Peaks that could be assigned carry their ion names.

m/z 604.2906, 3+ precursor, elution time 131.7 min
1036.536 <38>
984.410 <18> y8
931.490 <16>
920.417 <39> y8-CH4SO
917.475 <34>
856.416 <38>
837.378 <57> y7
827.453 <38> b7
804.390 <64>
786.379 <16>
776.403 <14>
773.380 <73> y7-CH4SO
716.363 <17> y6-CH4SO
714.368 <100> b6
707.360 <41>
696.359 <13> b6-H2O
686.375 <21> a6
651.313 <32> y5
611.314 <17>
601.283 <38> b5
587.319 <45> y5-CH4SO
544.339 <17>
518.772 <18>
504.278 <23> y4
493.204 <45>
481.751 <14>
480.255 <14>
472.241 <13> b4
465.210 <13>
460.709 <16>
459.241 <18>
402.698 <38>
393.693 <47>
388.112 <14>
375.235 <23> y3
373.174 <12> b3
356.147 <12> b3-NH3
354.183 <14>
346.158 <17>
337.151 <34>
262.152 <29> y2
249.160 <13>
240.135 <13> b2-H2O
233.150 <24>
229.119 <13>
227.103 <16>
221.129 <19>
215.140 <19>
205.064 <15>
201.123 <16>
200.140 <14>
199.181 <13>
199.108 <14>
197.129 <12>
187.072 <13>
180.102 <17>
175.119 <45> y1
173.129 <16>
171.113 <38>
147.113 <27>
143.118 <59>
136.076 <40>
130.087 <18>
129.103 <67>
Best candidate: KEDVELIM(ox)GEM(ox)EISR
Certainty: 99%
PTMs: oxidation on M8 and oxidation on M11
Formula: C74H127N19O29S2
Calculated monoisotopic mass: 1809.8489 Da
Backbone bonds with an ion: 11 of 14
Organism: Danio rerio
Precursor neutral mass: 1809.850 Da
Stretches of unproven order: K1-D3, G9-E10

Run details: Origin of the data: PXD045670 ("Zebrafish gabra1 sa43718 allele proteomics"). Biological source: Danio rerio. Conditions of this sample: material: whole brain homogenate. Protease used: trypsin. Acquisition instrument: Q Exactive.